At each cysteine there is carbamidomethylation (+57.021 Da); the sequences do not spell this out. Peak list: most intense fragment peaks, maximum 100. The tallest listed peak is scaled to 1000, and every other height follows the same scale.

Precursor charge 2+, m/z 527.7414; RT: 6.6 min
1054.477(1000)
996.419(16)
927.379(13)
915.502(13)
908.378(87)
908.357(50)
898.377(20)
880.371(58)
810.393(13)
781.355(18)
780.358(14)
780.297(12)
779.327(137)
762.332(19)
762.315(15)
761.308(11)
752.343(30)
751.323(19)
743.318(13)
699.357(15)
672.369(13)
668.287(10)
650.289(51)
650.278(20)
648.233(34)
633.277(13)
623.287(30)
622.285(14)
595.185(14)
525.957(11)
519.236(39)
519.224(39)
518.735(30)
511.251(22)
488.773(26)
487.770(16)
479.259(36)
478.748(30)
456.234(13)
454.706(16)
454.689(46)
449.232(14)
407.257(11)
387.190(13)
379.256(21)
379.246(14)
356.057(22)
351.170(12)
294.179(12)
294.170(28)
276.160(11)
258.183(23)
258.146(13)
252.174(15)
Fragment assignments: {"258.146": "y2-H2O", "276.160": "y2", "294.170": "b2", "379.256": "a3", "387.190": "y3-H2O", "407.257": "b3", "454.689": "b6++", "478.748": "parent-H3PO4++", "518.735": "parent-H2O++", "519.224": "parent-NH3++", "648.233": "y4", "650.278": "b4", "743.318": "y5-H2O", "761.308": "y5", "762.315": "b5-NH3", "779.327": "b5", "880.371": "y6-H2O", "898.377": "y6", "908.357": "b6", "1054.477": "parent"}
Interpretation: RHLY[+79.9663]EEK (confidence 99%)
Theoretical neutral mass: 1053.4645 Da
Precursor error: +3.6 ppm
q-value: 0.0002
Protein's organism: Homo sapiens
Measured neutral mass: 1053.468 Da

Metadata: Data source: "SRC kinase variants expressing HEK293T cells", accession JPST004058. The sample is from Homo sapiens. The sample was digested using trypsin.